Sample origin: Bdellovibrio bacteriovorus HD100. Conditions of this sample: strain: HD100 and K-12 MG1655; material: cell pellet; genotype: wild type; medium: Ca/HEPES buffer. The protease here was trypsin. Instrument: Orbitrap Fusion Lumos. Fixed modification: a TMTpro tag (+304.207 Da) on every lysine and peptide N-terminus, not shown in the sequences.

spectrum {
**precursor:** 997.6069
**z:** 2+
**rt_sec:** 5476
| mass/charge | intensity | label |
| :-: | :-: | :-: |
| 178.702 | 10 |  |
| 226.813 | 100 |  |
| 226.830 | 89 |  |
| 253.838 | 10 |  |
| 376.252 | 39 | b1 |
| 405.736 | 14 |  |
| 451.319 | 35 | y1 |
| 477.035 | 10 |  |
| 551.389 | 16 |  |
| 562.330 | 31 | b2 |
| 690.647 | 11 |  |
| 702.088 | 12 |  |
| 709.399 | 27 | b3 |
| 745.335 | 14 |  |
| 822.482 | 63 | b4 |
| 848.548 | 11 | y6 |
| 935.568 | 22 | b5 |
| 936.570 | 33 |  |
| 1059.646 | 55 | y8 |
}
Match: AWFLLPNAGGLVK
Reliability: almost certain, 99%
Alternative assignments: none close
Molecular formula: C84[13C]14H154N18[15N]4O21; Calculated mass: 1993.2010 Da; Error: -0.9 ppm; Share of listed intensity explained: 47%; Bond coverage: 7 of 12; Measured neutral mass: 1993.199 Da; Residues whose order the peaks leave open: P6-N7, A8-V12